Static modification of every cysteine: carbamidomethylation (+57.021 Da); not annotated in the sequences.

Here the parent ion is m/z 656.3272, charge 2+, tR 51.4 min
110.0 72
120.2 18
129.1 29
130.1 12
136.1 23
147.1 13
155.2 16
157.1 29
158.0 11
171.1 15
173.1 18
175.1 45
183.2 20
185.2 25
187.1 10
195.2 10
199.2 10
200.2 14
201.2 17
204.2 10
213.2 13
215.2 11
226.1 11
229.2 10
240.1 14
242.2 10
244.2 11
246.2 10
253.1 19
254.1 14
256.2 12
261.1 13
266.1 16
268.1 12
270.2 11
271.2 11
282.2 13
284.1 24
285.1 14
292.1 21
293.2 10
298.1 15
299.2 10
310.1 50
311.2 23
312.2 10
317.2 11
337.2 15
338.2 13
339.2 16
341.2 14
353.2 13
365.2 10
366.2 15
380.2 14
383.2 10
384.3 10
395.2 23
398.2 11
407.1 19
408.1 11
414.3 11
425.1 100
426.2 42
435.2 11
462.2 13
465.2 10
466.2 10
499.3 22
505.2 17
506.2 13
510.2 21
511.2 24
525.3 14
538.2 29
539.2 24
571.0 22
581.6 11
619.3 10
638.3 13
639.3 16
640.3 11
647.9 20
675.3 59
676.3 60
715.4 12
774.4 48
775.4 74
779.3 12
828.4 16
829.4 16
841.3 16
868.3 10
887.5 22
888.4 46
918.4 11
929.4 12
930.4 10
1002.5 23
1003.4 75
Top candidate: DGHDIVGIAQMR, probability 99%
Modifications: none
Molecular formula: C54H90N18O18S
Intensity explained: 30%
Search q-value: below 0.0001
Source protein: Putative GCN5-related N-acetyltransferase (SPN3US_0104, G5DEJ7)
Protein positions: 202-213
Observed mass: 1310.640 Da
Residues whose order the peaks leave open: D1-G2, G7-I8, A9-M11
Fragment assignments:
m/z 110.0: Imm-H
m/z 173.1: b2
m/z 175.1: y1
m/z 292.1: b3-H2O
m/z 310.1: b3
m/z 407.1: b4-H2O
m/z 425.1: b4
m/z 505.2: y4
m/z 538.2: b5
m/z 619.3: b6-H2O
m/z 675.3: y6
m/z 676.3: b7-H2O
m/z 774.4: y7
m/z 887.5: y8
m/z 1002.5: y9

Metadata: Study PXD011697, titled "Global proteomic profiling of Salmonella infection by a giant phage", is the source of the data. Sample organism: Salmonella phage SPN3US. Sample details: material: cells; medium: M9CA medium with glucose. Peptides were produced with trypsin as the protease. The data come from Orbitrap Fusion Lumos. MS2 resolution: low (0.5 m/z tolerance).